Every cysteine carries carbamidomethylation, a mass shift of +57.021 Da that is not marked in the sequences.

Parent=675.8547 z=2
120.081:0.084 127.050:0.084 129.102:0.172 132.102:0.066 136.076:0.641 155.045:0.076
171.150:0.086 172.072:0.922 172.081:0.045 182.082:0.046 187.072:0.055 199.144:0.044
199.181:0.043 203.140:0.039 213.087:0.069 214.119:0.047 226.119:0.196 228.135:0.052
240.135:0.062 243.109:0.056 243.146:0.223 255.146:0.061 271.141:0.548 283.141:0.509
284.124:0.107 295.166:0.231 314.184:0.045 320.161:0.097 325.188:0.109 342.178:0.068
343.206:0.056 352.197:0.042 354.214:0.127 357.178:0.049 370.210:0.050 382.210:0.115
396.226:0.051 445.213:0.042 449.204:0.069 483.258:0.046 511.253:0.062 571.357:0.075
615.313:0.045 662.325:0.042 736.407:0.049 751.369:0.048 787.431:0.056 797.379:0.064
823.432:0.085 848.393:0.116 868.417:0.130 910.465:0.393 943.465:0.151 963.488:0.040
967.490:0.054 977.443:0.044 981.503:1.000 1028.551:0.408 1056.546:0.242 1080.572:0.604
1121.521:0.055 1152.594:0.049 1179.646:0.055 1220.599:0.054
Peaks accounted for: y1+ at 132.102, y2+ at 295.166, y6+ at 736.407, y7+ at 823.432, y8+ at 910.465, y9+ at 981.503, y10+ at 1080.572, y11+ at 1179.646, b2+ at 172.072, b3+ at 271.141, b4+ at 370.210, b7+ at 615.313, b10+ at 943.465, b11+ at 1056.546, y9-H2O+ at 963.488, b2-NH3+ at 155.045, b4-H2O+ at 352.197, b6-NH3+ at 511.253, a3+ at 243.146, a11+ at 1028.551, int(VV-CO) at 171.150, int(VV) at 199.144, int(NV) at 214.119, int(DGIY) at 449.204, Imm-Y at 136.076
Proposed peptide: GNVVASSRDGIYL
Chance of being right: 0.99
Mods: none
Elemental formula: C58H95N17O20
Mass error: +0.7 ppm
Intensity explained: 65%
Bond coverage: 9 of 12
From protein: 3-ketoacyl-CoA thiolase, mitochondrial (acaa-2, O45552)
Residues: 56-68
Species: Caenorhabditis elegans

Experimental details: The sample was obtained from Caenorhabditis elegans. Sample details: strain: syp-4::ha(ie29); gfp::cosa-1(meIs8); genotype: HA-tagged SYP-4, GFP-tagged COSA-1; material: meiotic nuclei from germline; time: young adult (48 hours after L1); medium: peptone-enriched nematode growth medium with E. coli OP50; treatment: bait: anti-HA antibody (SYP-4::HA); extract: anti-HA immunoprecipitation, in-gel digestion. enzyme=chymotrypsin.